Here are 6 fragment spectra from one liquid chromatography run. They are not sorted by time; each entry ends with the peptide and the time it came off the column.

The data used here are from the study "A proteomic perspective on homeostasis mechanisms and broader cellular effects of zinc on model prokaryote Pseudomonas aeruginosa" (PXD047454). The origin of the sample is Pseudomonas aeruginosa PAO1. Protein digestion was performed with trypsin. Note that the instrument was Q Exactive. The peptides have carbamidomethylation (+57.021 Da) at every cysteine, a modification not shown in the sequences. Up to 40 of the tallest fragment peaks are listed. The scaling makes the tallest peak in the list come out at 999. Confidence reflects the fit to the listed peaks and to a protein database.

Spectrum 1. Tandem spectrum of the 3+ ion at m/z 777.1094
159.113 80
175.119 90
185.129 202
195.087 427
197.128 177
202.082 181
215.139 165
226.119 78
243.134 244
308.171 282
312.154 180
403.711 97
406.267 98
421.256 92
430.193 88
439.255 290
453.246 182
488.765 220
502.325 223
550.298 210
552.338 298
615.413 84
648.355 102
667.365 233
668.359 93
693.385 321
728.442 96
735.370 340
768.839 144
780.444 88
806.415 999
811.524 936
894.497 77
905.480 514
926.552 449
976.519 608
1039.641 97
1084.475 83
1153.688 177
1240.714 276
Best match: GHILEGQAVALSNIDPVIELIK
Confidence in the match: 99%
Identified fragments: 502.325: y4, 615.413: y5, 811.524: y7, 406.267: y7++, 926.552: y8, 1039.641: y9, 1153.688: y10, 1240.714: y11, 195.087: b2, 308.171: b3, 421.256: b4, 550.298: b5, 735.370: b7, 806.415: b8, 403.711: b8++, 905.480: b9, 453.246: b9++, 976.519: b10, 488.765: b10++, 693.385: b14-H2O++, 185.129: int. AL, 197.128: int. PV, 202.082: int. SN, 215.139: int. LE-CO, 243.134: int. LE, 312.154: int. DPV, 430.193: int. SNID, 439.255: int. PVIE, 552.338: int. PVIEL
RT (min): 188.0

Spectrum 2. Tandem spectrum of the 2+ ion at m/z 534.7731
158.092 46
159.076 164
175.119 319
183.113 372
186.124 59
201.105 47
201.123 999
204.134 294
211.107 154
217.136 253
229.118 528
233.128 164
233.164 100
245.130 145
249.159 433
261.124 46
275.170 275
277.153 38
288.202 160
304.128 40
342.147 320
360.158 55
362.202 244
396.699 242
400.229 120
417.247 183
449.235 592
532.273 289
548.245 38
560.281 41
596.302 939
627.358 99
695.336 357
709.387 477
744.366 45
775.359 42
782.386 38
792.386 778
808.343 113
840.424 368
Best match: EVMLFSSAGK
Confidence in the match: 99%
Identified fragments: 204.134: y2, 275.170: y3, 362.202: y4, 449.235: y5, 596.302: y6, 709.387: y7, 840.424: y8, 229.118: b2, 360.158: b3, 186.124: y2-H2O, 211.107: b2-H2O, 342.147: b3-H2O, 201.123: a2, 159.076: int. SA, 217.136: int. ML-CO, 245.130: int. ML
RT (min): 102.1

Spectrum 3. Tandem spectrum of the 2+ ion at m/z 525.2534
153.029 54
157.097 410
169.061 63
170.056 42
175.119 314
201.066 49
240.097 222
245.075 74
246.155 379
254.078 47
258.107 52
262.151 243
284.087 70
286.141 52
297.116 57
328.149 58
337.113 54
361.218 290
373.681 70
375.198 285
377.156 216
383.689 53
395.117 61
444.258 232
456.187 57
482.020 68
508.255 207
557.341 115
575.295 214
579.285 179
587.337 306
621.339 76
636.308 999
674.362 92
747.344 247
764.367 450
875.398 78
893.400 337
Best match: GVEQGGFEAR
Confidence in the match: 99%
Identified fragments: 175.119: y1, 246.155: y2, 375.198: y3, 579.285: y5, 636.308: y6, 764.367: y7, 893.400: y8, 157.097: b2, 286.141: b3, 875.398: b9, 747.344: y7-NH3, 373.681: y7-H2O++, 240.097: int. EQ-H2O, 258.107: int. EQ
RT (min): 44.2

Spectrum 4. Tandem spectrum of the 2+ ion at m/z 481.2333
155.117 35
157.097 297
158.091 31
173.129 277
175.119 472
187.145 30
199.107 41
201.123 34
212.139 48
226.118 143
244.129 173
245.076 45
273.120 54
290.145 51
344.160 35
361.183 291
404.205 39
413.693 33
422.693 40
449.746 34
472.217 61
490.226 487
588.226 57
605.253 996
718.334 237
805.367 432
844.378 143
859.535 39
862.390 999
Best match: VGSLDEADR
Confidence in the match: 99%
Identified fragments: 175.119: y1, 290.145: y2, 361.183: y3, 490.226: y4, 605.253: y5, 718.334: y6, 805.367: y7, 862.390: y8, 157.097: b2, 244.129: b3, 158.091: y1-NH3, 273.120: y2-NH3, 344.160: y3-NH3, 472.217: y4-H2O, 588.226: y5-NH3, 844.378: y8-H2O, 422.693: y8-H2O++, 226.118: b3-H2O, 173.129: int. SL-CO, 201.123: int. SL, 245.076: int. DE
RT (min): 33.1

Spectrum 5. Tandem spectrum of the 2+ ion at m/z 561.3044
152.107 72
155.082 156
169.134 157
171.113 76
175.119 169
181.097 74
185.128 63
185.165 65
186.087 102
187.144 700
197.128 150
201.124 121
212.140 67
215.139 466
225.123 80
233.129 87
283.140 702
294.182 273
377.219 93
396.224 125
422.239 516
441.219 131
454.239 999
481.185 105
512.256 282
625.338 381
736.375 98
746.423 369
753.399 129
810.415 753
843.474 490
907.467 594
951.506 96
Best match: LTPGQLAM[Oxidation]FK
Confidence in the match: 99%
Identified fragments: 294.182: y2, 441.219: y3, 512.256: y4, 625.338: y5, 753.399: y6, 810.415: y7, 907.467: y8, 454.239: y8++, 215.139: b2, 377.219: y3-CH4SO, 736.375: y6-NH3, 746.423: y7-CH4SO, 843.474: y8-CH4SO, 422.239: y8-CH4SO++, 197.128: b2-H2O, 187.144: a2, 155.082: int. PG, 185.128: int. LA, 186.087: int. GQ, 283.140: int. PGQ, 396.224: int. PGQL
RT (min): 106.1

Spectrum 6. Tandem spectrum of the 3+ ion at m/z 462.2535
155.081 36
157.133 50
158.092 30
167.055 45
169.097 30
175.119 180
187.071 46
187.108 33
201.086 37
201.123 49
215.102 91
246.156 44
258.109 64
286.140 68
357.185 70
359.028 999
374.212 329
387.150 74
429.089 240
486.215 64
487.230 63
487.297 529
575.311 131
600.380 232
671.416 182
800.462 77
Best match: VDAAEVEALIQAR
Confidence in the match: 95%
Identified fragments: 175.119: y1, 246.156: y2, 374.212: y3, 487.297: y4, 600.380: y5, 671.416: y6, 800.462: y7, 215.102: b2, 286.140: b3, 486.215: b5, 158.092: y1-NH3, 357.185: y3-NH3, 187.108: a2, 187.071: int. DA, 201.086: int. AE, 258.109: int. DAA, 387.150: int. DAAE
RT (min): 154.9